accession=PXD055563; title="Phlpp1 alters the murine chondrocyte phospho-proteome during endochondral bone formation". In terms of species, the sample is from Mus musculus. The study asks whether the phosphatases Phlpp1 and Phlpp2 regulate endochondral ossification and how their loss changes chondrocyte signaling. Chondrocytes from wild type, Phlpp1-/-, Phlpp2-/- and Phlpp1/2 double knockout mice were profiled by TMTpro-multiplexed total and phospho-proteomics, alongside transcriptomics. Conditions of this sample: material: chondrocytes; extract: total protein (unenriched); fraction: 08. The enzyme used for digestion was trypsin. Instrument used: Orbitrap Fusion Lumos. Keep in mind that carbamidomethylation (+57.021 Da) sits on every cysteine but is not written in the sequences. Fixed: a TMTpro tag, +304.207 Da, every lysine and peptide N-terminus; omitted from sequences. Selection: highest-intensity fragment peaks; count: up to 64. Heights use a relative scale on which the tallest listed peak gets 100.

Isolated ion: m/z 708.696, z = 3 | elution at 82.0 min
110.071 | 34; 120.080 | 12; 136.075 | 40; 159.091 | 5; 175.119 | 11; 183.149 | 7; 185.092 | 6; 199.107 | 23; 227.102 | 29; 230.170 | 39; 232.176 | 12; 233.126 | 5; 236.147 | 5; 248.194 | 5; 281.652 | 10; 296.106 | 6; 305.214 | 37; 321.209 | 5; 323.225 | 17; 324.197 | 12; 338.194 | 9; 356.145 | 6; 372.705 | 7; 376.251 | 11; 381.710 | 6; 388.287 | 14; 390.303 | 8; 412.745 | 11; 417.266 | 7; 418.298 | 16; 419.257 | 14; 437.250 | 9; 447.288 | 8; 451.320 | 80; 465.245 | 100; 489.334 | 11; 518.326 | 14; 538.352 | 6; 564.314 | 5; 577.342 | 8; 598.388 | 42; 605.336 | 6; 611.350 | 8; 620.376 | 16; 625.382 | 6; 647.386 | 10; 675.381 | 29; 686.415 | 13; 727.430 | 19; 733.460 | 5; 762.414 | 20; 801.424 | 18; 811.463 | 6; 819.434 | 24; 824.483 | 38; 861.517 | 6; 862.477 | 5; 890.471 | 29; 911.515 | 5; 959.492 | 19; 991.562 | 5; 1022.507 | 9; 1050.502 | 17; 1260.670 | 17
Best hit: CPLSGACYSPEFK
Match confidence: high
PTMs: only the fixed ones
Monoisotopic mass: 2123.0677 Da
Backbone bonds with an ion: 11 of 12
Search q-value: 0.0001
Protein match: Coatomer subunit alpha (Copa, Q8CIE6)
Taxon: Mus musculus
Precursor neutral mass: 2123.066 Da
Labelled peaks:
| m/z | ion |
|---|---|
| 451.320 | y1 |
| 598.388 | y2 |
| 727.430 | y3 |
| 824.483 | y4 |
| 412.745 | y4 2+ |
| 911.515 | y5 |
| 465.245 | b1 |
| 675.381 | b3 |
| 762.414 | b4 |
| 819.434 | b5 |
| 890.471 | b6 |
| 1050.502 | b7 |
| 801.424 | b5-H2O |
| 437.250 | a1 |
| 647.386 | a3 |
| 862.477 | a6 |
| 1022.507 | a7 |
| 185.092 | internal SP |
| 199.107 | internal PE-CO |
| 227.102 | internal PE |
| 120.080 | imm. F |
| 136.075 | imm. Y |
| 305.214 | intact tag |